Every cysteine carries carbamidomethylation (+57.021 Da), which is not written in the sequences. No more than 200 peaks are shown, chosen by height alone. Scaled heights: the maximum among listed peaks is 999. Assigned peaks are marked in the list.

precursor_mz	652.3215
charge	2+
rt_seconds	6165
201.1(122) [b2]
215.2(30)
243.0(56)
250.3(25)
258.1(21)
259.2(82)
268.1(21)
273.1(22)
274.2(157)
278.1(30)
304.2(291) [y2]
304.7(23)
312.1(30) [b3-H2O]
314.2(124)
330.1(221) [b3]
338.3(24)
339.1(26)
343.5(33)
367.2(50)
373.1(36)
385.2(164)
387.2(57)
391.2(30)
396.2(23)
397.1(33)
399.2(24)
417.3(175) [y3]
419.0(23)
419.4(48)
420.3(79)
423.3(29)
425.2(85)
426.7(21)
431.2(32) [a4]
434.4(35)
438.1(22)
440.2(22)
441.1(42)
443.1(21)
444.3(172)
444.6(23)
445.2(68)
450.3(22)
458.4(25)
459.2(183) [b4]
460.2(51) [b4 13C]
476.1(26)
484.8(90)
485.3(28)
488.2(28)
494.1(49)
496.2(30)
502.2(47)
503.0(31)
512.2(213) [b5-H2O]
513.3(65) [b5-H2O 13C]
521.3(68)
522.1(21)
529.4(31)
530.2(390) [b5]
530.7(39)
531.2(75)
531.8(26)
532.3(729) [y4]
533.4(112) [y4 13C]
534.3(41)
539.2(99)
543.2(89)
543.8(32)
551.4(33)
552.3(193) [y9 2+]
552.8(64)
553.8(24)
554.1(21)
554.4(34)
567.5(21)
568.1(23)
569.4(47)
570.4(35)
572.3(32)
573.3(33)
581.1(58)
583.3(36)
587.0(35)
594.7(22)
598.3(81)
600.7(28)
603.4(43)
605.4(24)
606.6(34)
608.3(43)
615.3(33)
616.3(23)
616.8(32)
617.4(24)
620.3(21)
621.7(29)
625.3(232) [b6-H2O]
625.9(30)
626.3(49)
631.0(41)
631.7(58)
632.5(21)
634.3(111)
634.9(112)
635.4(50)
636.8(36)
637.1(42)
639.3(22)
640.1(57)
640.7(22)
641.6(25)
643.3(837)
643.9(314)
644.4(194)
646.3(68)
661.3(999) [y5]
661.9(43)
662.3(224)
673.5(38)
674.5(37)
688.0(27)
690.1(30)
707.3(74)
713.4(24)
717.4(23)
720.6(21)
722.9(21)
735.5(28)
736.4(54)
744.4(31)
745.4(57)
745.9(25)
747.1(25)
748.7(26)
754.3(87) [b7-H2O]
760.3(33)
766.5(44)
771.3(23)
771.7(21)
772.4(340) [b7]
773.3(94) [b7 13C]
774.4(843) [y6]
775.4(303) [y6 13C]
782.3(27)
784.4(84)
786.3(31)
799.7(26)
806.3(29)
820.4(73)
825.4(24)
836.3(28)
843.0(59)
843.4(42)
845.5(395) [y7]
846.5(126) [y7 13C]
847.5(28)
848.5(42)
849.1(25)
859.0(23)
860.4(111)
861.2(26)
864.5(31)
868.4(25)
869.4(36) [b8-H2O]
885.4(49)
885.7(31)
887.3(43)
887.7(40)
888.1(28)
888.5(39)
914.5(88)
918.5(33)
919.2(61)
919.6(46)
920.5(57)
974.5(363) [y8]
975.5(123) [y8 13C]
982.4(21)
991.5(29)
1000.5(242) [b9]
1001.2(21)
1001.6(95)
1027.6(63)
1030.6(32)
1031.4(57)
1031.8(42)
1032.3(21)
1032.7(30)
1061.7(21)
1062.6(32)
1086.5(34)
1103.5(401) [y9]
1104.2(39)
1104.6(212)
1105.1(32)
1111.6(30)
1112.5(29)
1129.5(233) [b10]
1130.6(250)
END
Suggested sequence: SLEEALEDLER
Confidence: 99%
Mods: none; Calculated monoisotopic mass: 1302.6303 Da; Error: -1.4 ppm; Share of listed intensity explained: 46%; Bonds covered: 9 of 10; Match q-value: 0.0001; From protein: Uncharacterized protein (AB1Y20_009816, A0AB34K521); Location: 129-139; Species: Prymnesium parvum; Residues whose order the peaks leave open: S1-L2

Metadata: The biological source of the sample is Prymnesium parvum. The sample: strain: 12B1; material: lyophilized cell pellet; extract: tryptic peptides (urea/SDS lysate). Proteolysis: trypsin. The spectra come from Orbitrap Fusion, and fragmentation was by CID. Low-resolution MS/MS; allow 0.5 m/z on fragment masses.